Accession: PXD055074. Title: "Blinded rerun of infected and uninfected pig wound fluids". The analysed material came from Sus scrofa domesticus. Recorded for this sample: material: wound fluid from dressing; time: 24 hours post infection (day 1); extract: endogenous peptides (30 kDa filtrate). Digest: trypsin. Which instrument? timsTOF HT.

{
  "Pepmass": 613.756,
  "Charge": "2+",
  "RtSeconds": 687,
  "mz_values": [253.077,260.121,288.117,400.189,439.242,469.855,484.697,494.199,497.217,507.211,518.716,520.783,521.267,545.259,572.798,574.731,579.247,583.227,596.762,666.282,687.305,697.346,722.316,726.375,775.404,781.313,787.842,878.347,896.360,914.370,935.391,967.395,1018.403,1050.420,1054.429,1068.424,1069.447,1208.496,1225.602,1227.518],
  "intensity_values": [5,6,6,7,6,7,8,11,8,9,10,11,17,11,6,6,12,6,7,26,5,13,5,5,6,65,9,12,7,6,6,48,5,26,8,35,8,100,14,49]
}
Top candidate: TGTWDSGHPDPG
P(correct): 99%
Modified residues: none; Elemental formula: C52H71N15O20; Calculated monoisotopic mass: 1225.5000 Da; Share of listed intensity explained: 39%; Bonds covered: 7 of 11; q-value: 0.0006; Neutral mass: 1225.497 Da; Specificity: one end was not made by the enzyme; Stretches of unproven order: T1-G2, G7-P9, P11-G12
Labelled peaks: {"y3+": 288.117, "y6+": 579.247, "y7+": 666.282, "y8+": 781.313, "y9+": 967.395, "y10+": 1068.424, "b3+": 260.121, "b10+": 1054.429, "y10-H2O+": 1050.420, "b10-H2O++": 518.716}